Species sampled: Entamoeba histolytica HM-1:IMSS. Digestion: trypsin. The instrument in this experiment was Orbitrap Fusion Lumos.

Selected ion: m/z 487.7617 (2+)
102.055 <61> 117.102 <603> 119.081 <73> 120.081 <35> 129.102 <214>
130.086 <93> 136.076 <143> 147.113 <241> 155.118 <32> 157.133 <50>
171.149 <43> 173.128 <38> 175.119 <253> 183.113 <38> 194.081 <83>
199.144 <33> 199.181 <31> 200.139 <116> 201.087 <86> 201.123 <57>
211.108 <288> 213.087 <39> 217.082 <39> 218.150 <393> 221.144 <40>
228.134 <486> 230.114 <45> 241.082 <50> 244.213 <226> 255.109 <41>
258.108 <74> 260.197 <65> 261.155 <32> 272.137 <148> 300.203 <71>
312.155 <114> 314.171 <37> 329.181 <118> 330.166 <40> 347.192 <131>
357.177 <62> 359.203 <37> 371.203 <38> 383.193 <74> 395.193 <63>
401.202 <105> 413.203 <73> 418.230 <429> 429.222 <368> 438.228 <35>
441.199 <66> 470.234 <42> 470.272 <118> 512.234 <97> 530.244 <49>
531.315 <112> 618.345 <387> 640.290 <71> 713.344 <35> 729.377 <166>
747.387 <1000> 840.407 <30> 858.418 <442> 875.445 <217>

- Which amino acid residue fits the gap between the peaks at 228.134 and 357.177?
  The observed gap, 129.043, agrees with the residue mass of glutamate (E), 129.043.

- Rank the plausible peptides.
  VQESIAEAK, probability 99%

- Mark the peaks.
  102.055 = Imm-E | 129.102 = y1-H2O+ | 130.086 = y1-NH3+ | 147.113 = y1+ | 200.139 = a2+ | 201.087 = internal-AE | 201.123 = y2-NH3+ | 211.108 = b2-NH3+ | 217.082 = internal-ES | 218.150 = y2+ | 228.134 = b2+ | 230.114 = internal-QE-CO | 258.108 = internal-QE | 314.171 = internal-IAE | 329.181 = a3+ | 330.166 = y3-NH3+ | 347.192 = y3+ | 357.177 = b3+ | 401.202 = y4-NH3+ | 418.230 = y4+ | 429.222 = y8-H2O++ | 438.228 = y8++ | 531.315 = y5+ | 618.345 = y6+ | 729.377 = y7-H2O+ | 747.387 = y7+ | 858.418 = y8-NH3+ | 875.445 = y8+

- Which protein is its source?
  Uncharacterized protein (EHI_083620, C4M946), residues 1244 to 1252.

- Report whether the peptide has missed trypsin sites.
  No site was missed.

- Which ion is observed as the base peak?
  The peak at m/z 747.387 is assigned to y7+, which represents the last 7 residues (ESIAEAK), charge 1+.